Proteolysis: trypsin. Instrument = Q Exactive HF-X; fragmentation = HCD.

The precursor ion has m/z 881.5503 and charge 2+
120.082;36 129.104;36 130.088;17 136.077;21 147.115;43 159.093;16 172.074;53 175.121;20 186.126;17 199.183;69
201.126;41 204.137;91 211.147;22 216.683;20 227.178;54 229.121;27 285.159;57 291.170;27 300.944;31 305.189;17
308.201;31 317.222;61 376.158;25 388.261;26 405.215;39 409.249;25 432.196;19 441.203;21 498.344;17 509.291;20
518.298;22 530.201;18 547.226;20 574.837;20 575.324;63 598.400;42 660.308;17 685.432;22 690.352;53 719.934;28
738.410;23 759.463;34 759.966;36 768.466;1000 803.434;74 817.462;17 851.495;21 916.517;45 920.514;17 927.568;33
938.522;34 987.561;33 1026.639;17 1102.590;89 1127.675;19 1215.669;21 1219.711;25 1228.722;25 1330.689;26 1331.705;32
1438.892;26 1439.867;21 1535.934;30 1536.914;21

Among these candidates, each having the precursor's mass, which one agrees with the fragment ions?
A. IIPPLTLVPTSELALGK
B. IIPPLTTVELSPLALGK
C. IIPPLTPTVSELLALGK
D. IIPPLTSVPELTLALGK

Answer: B (IIPPLTTVELSPLALGK).

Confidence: near certain
Assigned peaks:
129.104  y1-H2O
130.088  y1-NH3
147.115  y1
186.126  y2-H2O
199.183  a2
201.126  internal-TV
204.137  y2
211.147  internal-IP
227.178  b2
229.121  internal-VE
308.201  internal-IPP
317.222  y3
388.261  y4
409.249  internal-PPLT
598.400  y6
685.432  y7
719.934  y14++
759.463  y15-H2O++
759.966  y15-H2O++ isotope
768.466  y15++
927.568  y9
1026.639  y10
1127.675  y11
1228.722  y12
1535.934  y15